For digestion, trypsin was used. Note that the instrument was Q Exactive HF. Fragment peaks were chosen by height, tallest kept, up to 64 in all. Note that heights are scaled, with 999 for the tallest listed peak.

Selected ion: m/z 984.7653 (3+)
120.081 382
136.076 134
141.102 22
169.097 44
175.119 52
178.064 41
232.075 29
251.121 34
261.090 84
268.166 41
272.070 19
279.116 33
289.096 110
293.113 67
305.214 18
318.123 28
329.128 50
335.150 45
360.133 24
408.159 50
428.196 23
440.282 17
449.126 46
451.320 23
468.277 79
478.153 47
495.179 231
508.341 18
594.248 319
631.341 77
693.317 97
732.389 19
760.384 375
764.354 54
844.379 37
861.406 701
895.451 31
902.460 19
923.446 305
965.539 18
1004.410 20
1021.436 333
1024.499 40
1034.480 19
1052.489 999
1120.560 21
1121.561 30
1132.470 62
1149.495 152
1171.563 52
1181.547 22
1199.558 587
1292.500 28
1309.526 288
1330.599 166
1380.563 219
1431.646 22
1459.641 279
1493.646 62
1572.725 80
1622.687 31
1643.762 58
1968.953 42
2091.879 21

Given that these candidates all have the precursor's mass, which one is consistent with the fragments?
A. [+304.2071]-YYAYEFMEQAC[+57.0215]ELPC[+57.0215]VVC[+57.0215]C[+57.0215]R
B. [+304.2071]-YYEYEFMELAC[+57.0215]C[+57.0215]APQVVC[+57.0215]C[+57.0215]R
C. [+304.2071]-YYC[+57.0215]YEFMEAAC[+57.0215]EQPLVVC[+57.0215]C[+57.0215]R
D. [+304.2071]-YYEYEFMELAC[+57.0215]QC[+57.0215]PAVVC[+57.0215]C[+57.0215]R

D, [+304.2071]-YYEYEFMELAC[+57.0215]QC[+57.0215]PAVVC[+57.0215]C[+57.0215]R. The counts of b and y ions that match are 7 for A, 20 for B, 7 for C and 24 for D.

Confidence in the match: very strong, 99%
What each peak is:
175.119	y(1)
335.150	y(2)
495.179	y(3)
594.248	y(4)
693.317	y(5)
764.354	y(6)
861.406	y(7)
1021.436	y(8)
1149.495	y(9)
1309.526	y(10)
1380.563	y(11)
1493.646	y(12)
1622.687	y(13)
468.277	b(1)
631.341	b(2)
760.384	b(3)
923.446	b(4)
1052.489	b(5)
1199.558	b(6)
1330.599	b(7)
1459.641	b(8)
1572.725	b(9)
1643.762	b(10)
2091.879	b(13)
318.123	y(2)-NH3
478.153	y(3)-NH3
844.379	y(7)-NH3
1004.410	y(8)-NH3
1132.470	y(9)-NH3
1292.500	y(10)-NH3
1034.480	b(5)-H2O
1181.547	b(6)-H2O
440.282	a(1)
732.389	a(3)
895.451	a(4)
1024.499	a(5)
1171.563	a(6)
1431.646	a(8)
141.102	int. PA-CO
169.097	int. PA
232.075	int. AC[+57.0215]
251.121	int. FM-CO
261.090	int. ME
268.166	int. PAV
279.116	int. FM
289.096	int. C[+57.0215]Q
293.113	int. YE
329.128	int. C[+57.0215]PA
360.133	int. AC[+57.0215]Q
408.159	int. EFM
428.196	int. C[+57.0215]PAV
449.126	int. C[+57.0215]QC[+57.0215]
120.081	imm. F
136.076	imm. Y
305.214	intact tag